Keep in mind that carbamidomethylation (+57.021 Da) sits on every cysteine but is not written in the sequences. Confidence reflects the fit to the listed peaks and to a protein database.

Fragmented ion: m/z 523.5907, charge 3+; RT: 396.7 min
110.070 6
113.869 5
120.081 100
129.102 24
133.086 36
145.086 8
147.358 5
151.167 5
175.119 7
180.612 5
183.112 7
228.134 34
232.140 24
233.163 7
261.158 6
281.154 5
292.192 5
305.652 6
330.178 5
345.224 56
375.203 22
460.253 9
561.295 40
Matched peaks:
175.119	y1
232.140	y2
345.224	y3
460.253	y4
561.295	y5
281.154	y5++
228.134	b2
375.203	b3
233.163	FL-CO internal
261.158	FL internal
120.081	immonium F
Likeliest peptide: LNFLEDFETDIGR
Confidence: confident, 99%
Runners-up: nothing close
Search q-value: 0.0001 | Neutral mass: 1567.750 Da | Order not shown by the fragments: L1-N2, L4-E8

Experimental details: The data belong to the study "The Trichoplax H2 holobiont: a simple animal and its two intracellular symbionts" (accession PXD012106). Taxon: Trichoplax sp. H2. Recorded for this sample: material: whole animals. Peptides were generated by digestion with trypsin. The spectra come from Q Exactive, and fragmentation was by HCD.